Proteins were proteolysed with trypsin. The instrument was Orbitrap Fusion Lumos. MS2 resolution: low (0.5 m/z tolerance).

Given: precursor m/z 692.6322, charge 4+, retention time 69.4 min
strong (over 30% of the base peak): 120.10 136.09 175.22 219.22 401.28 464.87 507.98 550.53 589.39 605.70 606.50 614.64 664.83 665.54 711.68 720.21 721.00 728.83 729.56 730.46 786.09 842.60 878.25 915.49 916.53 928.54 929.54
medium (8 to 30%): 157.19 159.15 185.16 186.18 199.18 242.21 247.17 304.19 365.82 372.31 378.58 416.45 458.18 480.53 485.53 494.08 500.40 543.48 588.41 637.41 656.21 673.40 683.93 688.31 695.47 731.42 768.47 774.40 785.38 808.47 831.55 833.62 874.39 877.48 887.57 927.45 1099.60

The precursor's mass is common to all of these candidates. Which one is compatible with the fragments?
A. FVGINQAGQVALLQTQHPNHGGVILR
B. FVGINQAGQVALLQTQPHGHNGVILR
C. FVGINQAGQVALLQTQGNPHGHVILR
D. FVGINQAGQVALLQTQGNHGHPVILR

C

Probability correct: 0.99
Fragment ions: imm. F 120.10; y1-H2O 157.19; y1 175.22; a2 219.22; b2 247.17; b3 304.19; b7^2 365.82; y3 401.28; y7^2 416.45; y8^2 464.87; y4 500.40; b11^2 543.48; y10^2 550.53; y5 637.41; prec-H2O^4 688.31; y13^2 728.83; y14^2 785.38; y7 831.55; y25^3 874.39; y16^2 877.48; b9 915.49; y17^2 927.45; y8 928.54; y8 M+1 929.54; y10 1099.60